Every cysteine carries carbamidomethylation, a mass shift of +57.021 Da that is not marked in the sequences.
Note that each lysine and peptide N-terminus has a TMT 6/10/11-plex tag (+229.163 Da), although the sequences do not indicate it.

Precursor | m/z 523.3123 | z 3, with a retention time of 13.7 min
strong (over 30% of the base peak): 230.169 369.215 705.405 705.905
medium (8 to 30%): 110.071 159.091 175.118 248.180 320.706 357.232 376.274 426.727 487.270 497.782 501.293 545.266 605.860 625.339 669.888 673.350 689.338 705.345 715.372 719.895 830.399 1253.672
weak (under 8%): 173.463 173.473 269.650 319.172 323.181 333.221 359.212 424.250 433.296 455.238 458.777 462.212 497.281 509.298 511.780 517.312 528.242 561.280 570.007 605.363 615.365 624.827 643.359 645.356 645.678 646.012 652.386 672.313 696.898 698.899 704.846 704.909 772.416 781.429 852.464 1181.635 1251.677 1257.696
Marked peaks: cleaved tag = 230.169, b(1) = 359.212, y(1) = 376.274, b(4)^2+ = 458.777, p-H2O^3+ = 517.312, y(6)^2+ = 605.363, y(3) = 652.386, y(4) = 781.429, y(5) = 852.464
Candidate sequences:
* EKAEEFK	fairly high
PTMs: only the fixed ones; Molecular formula: C63[13C]12H121N12[15N]3O20; Calculated monoisotopic mass: 1566.9226 Da; Intensity explained: 12%; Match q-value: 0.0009; Protein match: GPN-loop GTPase (CTHT_0035930, G0S728); Observed mass: 1566.915 Da; Order not shown by the fragments: E5-F6

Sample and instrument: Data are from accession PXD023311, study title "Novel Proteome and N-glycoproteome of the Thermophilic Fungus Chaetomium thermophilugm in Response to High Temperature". The sample was taken from Thermochaetoides thermophila. Sample conditions: strain: CGMCC 3.17990; material: mycelium; medium: CCM medium; time: 3 days growth; temperature: 30, 50 and 55 °C mixed in one TMT set; fraction: 11. The digestion used trypsin. The peptide ions were fragmented by HCD; the mass spectrometer was Q Exactive Plus.